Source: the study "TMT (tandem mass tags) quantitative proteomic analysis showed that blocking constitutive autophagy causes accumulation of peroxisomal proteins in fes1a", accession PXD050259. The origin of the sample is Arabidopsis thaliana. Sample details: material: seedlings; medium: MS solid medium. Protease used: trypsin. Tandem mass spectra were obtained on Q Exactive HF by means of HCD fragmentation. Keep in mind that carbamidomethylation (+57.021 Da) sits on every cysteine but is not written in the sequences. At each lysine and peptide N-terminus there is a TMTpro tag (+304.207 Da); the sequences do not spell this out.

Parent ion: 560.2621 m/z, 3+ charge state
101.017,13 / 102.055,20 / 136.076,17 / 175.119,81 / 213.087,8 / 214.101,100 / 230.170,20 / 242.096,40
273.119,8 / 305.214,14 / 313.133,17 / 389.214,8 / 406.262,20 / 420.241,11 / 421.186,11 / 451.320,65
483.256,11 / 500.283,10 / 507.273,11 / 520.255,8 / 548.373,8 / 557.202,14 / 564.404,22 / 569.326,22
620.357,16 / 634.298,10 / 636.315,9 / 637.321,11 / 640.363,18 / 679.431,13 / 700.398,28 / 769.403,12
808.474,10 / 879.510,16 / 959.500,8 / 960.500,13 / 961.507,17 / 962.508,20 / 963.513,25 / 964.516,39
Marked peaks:
mz,ion
175.119,y1
421.186,y3
520.255,y4
634.298,y5
406.262,b1
569.326,b2
640.363,b3
769.403,b4
273.119,y2-NH3
102.055,imm(E)
136.076,imm(Y)
305.214,cleaved tag
Proposed sequence: TYAEM[Oxidation]ENVMDR
Confidence: 99%
PTMs: oxidation on M5; Molecular formula: C63[13C]7H112N16[15N]2O25S2; Monoisotopic mass: 1677.7663 Da; Share of listed intensity explained: 29%; Order not fixed by the main ion series: M5-E6, M9-D10